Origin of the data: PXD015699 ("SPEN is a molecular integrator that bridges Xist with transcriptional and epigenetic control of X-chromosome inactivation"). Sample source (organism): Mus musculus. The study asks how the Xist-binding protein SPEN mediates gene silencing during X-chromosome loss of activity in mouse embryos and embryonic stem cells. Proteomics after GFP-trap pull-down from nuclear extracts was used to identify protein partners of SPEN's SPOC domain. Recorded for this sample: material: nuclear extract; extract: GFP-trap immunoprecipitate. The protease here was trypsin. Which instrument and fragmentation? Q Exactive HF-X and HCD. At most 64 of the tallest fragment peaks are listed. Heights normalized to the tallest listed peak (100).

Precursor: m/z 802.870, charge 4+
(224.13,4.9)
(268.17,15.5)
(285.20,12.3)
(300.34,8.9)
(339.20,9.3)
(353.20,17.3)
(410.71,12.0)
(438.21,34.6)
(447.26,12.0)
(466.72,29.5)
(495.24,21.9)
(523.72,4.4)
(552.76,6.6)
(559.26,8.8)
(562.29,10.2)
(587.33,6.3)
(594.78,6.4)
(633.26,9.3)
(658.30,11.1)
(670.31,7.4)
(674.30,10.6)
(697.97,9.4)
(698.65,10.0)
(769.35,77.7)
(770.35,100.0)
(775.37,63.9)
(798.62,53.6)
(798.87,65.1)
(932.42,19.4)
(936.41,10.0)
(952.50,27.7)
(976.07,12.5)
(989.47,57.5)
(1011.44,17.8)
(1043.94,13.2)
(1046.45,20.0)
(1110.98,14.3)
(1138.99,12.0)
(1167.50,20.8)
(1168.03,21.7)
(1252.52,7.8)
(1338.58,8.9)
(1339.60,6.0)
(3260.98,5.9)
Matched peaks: y4 447.26; y4^2 224.13; y5 +D 562.29; y8^2 +PSE 438.21; y9 +G 932.42; y9^2 466.72; y10 +G 989.47; y10^2 495.24; y11^2 +Q 559.26; y12^2 +A 594.78; y19^2 1043.94; y24^2 1252.52; b2 +KR 285.20; b5^2 +PWH 353.20; b6^2 +D 410.71; b17^3 674.30; b18^2 +A 1046.45; b18^3 697.97; b20^2 +QG 1138.99; b21^2 +G 1167.50; b2-NH3 268.17; b10-H2O^2 552.76; precursor-NH3^4 798.62; precursor-NH3^4 isotope 798.87
Suggested sequence: KRPWHDGSGTSEHREMEAQGGPSEDRGSK
P(correct): 90%
Modifications: none
Theoretical neutral mass: 3207.4500 Da
Explained intensity: 53%
Cleavages seen: 11 of 28
From protein: pre-mRNA 3' end processing protein WDR33 (Wdr33, Q8K4P0)
Protein's organism: Mus musculus